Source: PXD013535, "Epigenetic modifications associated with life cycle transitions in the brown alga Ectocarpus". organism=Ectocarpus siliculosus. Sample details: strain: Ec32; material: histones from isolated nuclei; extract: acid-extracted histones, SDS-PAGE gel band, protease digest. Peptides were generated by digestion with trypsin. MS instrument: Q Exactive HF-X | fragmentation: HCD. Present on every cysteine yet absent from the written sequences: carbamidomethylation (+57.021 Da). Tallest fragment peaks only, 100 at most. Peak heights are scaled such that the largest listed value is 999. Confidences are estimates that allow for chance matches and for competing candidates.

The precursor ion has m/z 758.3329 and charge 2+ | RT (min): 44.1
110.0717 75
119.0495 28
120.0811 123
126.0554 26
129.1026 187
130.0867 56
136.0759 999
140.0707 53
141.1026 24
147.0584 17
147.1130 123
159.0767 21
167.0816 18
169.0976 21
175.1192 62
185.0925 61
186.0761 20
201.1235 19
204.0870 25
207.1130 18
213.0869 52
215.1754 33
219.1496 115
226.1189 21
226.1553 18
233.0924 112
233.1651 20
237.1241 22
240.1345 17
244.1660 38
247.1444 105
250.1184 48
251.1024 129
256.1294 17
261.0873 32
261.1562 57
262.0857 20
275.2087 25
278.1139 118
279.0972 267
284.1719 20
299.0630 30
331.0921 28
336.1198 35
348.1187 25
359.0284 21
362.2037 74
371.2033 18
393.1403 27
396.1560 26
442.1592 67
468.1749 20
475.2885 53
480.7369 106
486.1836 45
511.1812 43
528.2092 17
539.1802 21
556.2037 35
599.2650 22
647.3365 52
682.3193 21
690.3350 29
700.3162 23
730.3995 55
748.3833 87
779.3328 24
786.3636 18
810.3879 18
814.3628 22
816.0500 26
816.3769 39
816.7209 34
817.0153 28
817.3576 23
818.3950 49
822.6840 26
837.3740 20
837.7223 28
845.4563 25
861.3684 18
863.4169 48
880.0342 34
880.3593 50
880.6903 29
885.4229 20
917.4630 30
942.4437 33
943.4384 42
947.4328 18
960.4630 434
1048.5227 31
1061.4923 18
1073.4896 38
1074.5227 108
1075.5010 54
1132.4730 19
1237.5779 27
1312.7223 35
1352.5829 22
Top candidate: YDYNPDTGDITNK, probability 0.99
Chemical formula: C65H94N16O26 | Share of listed intensity explained: 58% | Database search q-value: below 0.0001 | Protein match: Regucalcin (Esi_0045_0050, D7G1H5) | Measured neutral mass: 1514.651 Da | Stretches of unproven order: Y1-D2, G8-D9
Fragment matches: 129.1026: y1-18 | 130.0867: y1-17 | 136.0759: imm. Y | 147.1130: y1 | 159.0767: int. TG | 185.0925: int. PD-28 | 213.0869: int. PD | 250.1184: int. YN-28 | 251.1024: a2 | 261.0873: b2-18 | 261.1562: y2 | 278.1139: int. YN | 279.0972: b2 | 362.2037: y3 | 393.1403: int. DYN | 442.1592: b3 | 475.2885: y4 | 480.7369: y9^2+ | 486.1836: int. PDTGD | 528.2092: a4 | 539.1802: b4-17 | 556.2037: b4 | 599.2650: int. PDTGDI | 647.3365: y6 | 748.3833: y7 | 863.4169: y8 | 943.4384: y9-17 | 960.4630: y9 | 1237.5779: y11